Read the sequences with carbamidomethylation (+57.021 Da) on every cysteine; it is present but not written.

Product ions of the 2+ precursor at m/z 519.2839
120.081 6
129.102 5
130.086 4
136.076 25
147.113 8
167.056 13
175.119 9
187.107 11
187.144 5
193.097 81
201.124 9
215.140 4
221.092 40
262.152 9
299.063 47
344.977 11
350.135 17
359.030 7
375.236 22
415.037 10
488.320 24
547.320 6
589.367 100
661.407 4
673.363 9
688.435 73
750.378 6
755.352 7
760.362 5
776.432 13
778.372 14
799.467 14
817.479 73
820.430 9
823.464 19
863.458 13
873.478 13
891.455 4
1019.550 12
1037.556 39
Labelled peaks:
ion	m/z
y1 +R	175.119
y2 +S	262.152
y3 +I	375.236
y4 +I	488.320
y5 +T	589.367
y6 +V	688.435
y7 +E	817.479
b2 +GY	221.092
b3 +E	350.135
b8	863.458
y7-H2O	799.467
a2	193.097
TI-CO internal	187.144
VT internal	201.124
TI internal	215.140
immonium Y	136.076
Leading candidate: GYEVTIISR, 0.99
Modified residues: none; Molecular formula: C46H76N12O15; Calculated monoisotopic mass: 1036.5553 Da; Intensity explained: 65%; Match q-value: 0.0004; Source protein: NAD-dependent epimerase/dehydratase domain-containing protein (g.21721, A0A1B6GWY5); Protein positions: 52-60

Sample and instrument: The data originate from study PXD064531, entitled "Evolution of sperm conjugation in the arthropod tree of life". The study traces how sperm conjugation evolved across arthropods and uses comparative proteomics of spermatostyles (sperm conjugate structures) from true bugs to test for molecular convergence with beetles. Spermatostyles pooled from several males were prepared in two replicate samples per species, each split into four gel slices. Sample details: organism: Cuerna striata; material: spermatostyles (pooled from several males); extract: SDS-PAGE gel slice, in-gel tryptic digest; fraction: gel slice 3. Digestion protease: trypsin. The instrument in this experiment was Orbitrap Fusion Lumos.